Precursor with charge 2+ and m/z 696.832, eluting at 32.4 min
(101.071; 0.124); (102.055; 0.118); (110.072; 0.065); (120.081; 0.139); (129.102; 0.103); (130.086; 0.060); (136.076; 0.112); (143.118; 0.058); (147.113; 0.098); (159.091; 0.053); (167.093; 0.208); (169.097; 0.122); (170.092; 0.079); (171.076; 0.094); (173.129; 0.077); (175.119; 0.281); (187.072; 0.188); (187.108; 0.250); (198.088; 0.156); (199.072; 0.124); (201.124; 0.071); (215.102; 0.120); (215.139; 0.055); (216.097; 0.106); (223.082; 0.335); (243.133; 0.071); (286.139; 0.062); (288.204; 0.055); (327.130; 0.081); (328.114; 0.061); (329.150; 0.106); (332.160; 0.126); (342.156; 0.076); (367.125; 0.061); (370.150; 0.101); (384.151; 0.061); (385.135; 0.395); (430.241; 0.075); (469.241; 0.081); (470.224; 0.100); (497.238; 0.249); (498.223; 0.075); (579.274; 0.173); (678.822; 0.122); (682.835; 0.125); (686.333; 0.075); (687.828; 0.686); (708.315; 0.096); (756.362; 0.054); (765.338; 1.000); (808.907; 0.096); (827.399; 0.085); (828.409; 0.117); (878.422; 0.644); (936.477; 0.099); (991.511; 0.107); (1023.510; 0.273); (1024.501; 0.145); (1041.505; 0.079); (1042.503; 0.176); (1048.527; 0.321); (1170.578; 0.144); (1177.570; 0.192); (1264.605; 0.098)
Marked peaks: 101.07 a1, 102.06 E immonium, 175.12 y1, 187.07 internal EG, 198.09 b2-H2O, 199.07 b2-NH3, 216.10 b2, 288.20 y2, 327.13 b3-H2O, 328.11 b3-NH3, 384.15 b4-H2O, 385.14 b4-NH3, 497.24 b5-H2O, 498.22 b5-NH3, 579.27 y4, 687.83 precursor-H2O++, 708.32 y5, 765.34 y6, 878.42 y7, 991.51 y8, 1048.53 y9, 1177.57 y10, 1264.61 y11
Call: QSEGLLGEC(cam)MIR (confidence 0.99)
Modified residues: carbamidomethylation on C9; Molecular formula: C56H97N17O20S2; Calculated monoisotopic mass: 1391.6537 Da; Share of listed intensity explained: 54%; Source protein: Endophilin-A2 (SH3GL1, Q99961); Location: 88-99; Species: Homo sapiens

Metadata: The sample under study is from Homo sapiens. Sample details: run type: fraction series; strain: Hep3B; material: cells; health: hepatocellular carcinoma; method: Q Exactive, data-dependent LC-MS/MS; fraction: fraction 2. The experiment used HCD for fragmentation.